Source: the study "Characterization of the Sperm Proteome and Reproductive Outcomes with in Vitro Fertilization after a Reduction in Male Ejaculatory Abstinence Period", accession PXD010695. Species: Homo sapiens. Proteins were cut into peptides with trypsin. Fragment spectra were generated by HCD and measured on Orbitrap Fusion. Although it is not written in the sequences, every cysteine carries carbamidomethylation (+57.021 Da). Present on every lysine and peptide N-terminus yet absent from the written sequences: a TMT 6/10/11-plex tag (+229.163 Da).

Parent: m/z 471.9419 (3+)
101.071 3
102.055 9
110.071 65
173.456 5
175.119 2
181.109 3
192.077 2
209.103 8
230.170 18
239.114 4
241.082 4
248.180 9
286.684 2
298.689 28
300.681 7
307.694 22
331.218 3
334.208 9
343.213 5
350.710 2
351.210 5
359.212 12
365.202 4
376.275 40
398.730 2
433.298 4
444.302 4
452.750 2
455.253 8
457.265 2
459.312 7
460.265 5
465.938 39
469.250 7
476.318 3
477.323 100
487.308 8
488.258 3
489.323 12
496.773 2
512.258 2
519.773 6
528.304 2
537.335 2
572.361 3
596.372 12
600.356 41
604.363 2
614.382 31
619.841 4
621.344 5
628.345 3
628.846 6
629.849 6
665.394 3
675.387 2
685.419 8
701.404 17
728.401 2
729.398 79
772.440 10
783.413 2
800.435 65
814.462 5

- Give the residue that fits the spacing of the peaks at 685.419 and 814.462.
  The gap comes to 129.043. The residue that fits is glutamate (E), residue mass 129.043.

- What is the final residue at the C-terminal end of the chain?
  Lysine, written K.

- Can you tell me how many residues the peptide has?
  The peptide has 8 residues.

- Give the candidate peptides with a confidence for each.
  1) ELQEAHTK 99%

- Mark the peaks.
  477.323 y2+; 729.398 b4+; 110.071 imm(H); 800.435 b5+; 600.356 b3+; 376.275 y1+; 465.938 p-H2O+++; 614.382 y3+; 298.689 y3-H2O++; 307.694 y3++; 230.170 whole tag; 701.404 a4+; 359.212 b1+; 596.372 y3-H2O+; 772.440 a5+; 102.055 imm(E); 334.208 y4-H2O++; 685.419 y4+; 209.103 int AH; 469.250 b6++; 459.312 y2-H2O+; 519.773 b7++; 343.213 y4++; 814.462 y5+; 239.114 int HT; 444.302 a2+; 181.109 int AH-CO; 572.361 a3+; 101.071 imm(Q); 331.218 a1+; 783.413 b5-NH3+; 398.730 y5-H2O++; 528.304 y7++

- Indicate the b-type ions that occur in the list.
  b1, b3, b4, b5, b6 and b7.

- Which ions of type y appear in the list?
  y1, y2, y3, y4, y5 and y7.

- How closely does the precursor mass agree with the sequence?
  Error +0.7 ppm vs. calculated m/z 471.9416.